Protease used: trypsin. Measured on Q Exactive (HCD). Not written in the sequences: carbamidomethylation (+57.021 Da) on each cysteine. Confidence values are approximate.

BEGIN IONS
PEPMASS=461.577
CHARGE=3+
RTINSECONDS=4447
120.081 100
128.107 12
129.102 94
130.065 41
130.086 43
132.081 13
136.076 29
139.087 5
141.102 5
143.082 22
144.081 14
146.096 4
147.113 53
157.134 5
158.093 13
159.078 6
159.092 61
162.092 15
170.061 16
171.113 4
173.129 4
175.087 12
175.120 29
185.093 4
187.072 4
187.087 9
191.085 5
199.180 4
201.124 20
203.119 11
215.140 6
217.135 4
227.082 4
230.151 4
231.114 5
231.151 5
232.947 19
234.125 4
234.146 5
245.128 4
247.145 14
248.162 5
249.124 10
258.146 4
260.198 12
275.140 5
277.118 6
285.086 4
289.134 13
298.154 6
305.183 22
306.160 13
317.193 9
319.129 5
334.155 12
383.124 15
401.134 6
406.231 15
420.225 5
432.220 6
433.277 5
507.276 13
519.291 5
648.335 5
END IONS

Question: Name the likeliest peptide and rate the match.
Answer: KWFWDLTTGTK (98%)

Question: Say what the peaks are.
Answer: 120.081 Imm-F; 129.102 y1-H2O; 130.086 y1-NH3; 147.113 y1; 158.093 b2++; 159.092 Imm-W; 230.151 y2-H2O; 248.162 y2; 298.154 b2-NH3; 305.183 y3; 406.231 y4; 507.276 y5; 648.335 b4

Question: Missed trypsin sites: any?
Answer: Yes; the enzyme missed 1, after K1.

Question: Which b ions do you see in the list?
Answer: b2 and b4.